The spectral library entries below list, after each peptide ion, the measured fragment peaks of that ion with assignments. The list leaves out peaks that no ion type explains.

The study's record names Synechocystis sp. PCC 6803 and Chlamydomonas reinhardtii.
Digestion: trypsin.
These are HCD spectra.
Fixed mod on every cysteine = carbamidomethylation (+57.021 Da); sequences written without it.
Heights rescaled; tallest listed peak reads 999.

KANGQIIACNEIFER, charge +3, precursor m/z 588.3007
120.081 (I=999) (imm. F)
133.043 (I=44) (imm. C(cam))
175.119 (I=52) (y1)
177.102 (I=22) (b4-H2O++)
451.230 (I=44) (y3)
499.260 (I=47) (b5)
564.312 (I=43) (y4)
612.343 (I=99) (b6)
693.357 (I=30) (y5)
725.430 (I=30) (b7)
796.465 (I=23) (b8)
807.398 (I=48) (y6)
950.407 (I=19) (y7-NH3)
967.430 (I=28) (y7)
1021.439 (I=34) (y8-NH3)
1038.464 (I=49) (y8)
How sure: high, 99%

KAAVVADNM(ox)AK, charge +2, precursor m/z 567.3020
129.102 (I=999) (y1-H2O)
147.112 (I=241) (y1)
370.247 (I=178) (b4)
665.291 (I=417) (y6)
700.359 (I=222) (y7-CH4SO)
764.358 (I=470) (y7)
863.428 (I=230) (y8)
870.466 (I=360) (y9-CH4SO)
934.468 (I=243) (y9)
941.497 (I=401) (y10-CH4SO)
1005.497 (I=221) (y10)
How sure: high, 99%

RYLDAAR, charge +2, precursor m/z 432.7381
158.093 (I=346) (y1-NH3)
175.119 (I=999) (y1)
317.193 (I=980) (y3)
424.225 (I=971) (precursor-NH3++)
545.303 (I=395) (y5)
548.283 (I=962) (b4)
619.324 (I=331) (b5)
708.366 (I=544) (y6)
How sure: high, 98%

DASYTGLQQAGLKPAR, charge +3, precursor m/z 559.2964
136.076 (I=437) (imm. Y)
159.076 (I=828) (a2)
175.120 (I=206) (y1)
187.071 (I=684) (b2)
343.209 (I=551) (y3)
476.273 (I=401) (y9-NH3++)
484.785 (I=563) (y9++)
569.839 (I=477) (y11++)
620.360 (I=999) (y12++)
641.405 (I=406) (y6)
701.891 (I=331) (y13++)
712.445 (I=729) (y7)
840.502 (I=452) (y8)
951.530 (I=294) (y9-NH3)
968.559 (I=296) (y9)
1138.664 (I=388) (y11)
How sure: high, 99%